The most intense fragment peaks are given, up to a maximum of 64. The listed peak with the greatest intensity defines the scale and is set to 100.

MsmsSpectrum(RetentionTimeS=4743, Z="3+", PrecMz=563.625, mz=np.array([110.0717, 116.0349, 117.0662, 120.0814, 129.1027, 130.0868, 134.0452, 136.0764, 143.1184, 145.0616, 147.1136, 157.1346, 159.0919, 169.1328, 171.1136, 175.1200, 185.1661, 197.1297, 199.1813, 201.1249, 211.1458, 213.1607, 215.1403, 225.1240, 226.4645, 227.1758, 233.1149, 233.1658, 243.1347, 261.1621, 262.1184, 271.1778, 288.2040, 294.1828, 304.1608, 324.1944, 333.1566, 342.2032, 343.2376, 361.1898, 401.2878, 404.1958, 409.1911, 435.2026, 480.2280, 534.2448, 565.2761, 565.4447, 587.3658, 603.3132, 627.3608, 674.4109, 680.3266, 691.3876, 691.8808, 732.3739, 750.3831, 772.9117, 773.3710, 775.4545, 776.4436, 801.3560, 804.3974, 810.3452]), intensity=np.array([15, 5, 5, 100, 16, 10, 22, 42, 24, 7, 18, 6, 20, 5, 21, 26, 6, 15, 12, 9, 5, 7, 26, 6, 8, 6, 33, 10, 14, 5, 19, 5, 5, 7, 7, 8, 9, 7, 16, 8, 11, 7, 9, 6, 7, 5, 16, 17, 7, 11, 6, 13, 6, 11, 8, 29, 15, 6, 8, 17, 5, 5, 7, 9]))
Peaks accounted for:
175.12 → y1 +R
288.20 → y2 +L
401.29 → y3 +L
587.37 → y4 +W
294.18 → y4^2
674.41 → y5 +S
775.45 → y6 +T
691.39 → y11^2
772.91 → y12^2 +Y
145.06 → b2 +SG
801.36 → b7
271.18 → y2-17
117.07 → a2
136.08 → imm. Y
159.09 → imm. W
Putative peptide: SGYELQTLTSWLLR with a sodium ion in place of a proton (+21.982 Da) (unlocalised) - fairly confident
Measured neutral mass: 1687.853 Da

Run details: The protease used was trypsin. Dissociation method: HCD.